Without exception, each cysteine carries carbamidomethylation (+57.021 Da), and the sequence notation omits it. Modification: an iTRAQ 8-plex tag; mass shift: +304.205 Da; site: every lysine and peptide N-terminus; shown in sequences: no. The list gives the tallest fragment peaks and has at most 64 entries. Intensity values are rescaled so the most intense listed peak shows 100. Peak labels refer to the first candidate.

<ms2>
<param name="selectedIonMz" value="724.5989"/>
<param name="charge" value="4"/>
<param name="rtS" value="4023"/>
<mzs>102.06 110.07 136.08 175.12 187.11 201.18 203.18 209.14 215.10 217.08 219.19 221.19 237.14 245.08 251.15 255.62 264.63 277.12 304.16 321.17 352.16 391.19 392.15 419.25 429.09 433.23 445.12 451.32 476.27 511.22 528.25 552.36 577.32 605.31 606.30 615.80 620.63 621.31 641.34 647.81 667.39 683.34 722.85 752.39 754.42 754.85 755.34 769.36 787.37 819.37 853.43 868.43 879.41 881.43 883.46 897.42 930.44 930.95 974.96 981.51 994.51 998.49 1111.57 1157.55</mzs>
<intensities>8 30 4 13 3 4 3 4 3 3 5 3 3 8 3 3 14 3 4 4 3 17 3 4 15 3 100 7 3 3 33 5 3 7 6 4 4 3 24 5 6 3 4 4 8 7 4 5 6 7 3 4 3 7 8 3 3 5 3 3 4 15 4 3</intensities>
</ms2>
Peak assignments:
mz,ion
175.12,y1
304.16,y2
391.19,y3
528.25,y4
264.63,y4^2
641.34,y5
321.17,y5^2
754.42,y6
883.46,y7
998.49,y8
1111.57,y9
419.25,b1
476.27,b2
605.31,b3
752.39,b4
881.43,b5
994.51,b6
1157.55,b7
647.81,b8^2
754.85,b10^2
819.37,b11^2
511.22,y4-NH3
255.62,y4-H2O^2
433.23,y7-H2O^2
621.31,y10-NH3^2
577.32,a3
853.43,a5
187.11,int VD-CO
209.14,int HV-CO
215.10,int VD
217.08,int SE
237.14,int HV
245.08,int DE
251.15,int LH
277.12,int EF
352.16,int HVD
392.15,int DEF
102.06,E immonium
110.07,H immonium
Likeliest peptide: NGEFELM[Dioxidation]HVDEFIDELLHSER
Estimated confidence: 90%
Other candidates: nothing close
PTMs: dioxidation on M7
Formula: C119[13C]7H191N32[15N]O43S
Precursor error: -1.2 ppm
Explained intensity: 58%
Cleavages seen: 19 of 20
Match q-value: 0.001
From protein: Pre-mRNA-splicing factor 38B (Prpf38a, D3ZGL5)
Measured neutral mass: 2894.366 Da

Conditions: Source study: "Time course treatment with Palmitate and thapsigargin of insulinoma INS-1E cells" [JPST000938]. This one is from Rattus rattus. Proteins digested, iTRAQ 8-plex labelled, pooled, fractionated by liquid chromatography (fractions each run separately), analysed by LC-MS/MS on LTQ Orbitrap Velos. Peptides were produced with trypsin as the protease. Data were collected with HCD fragmentation on LTQ Orbitrap Velos.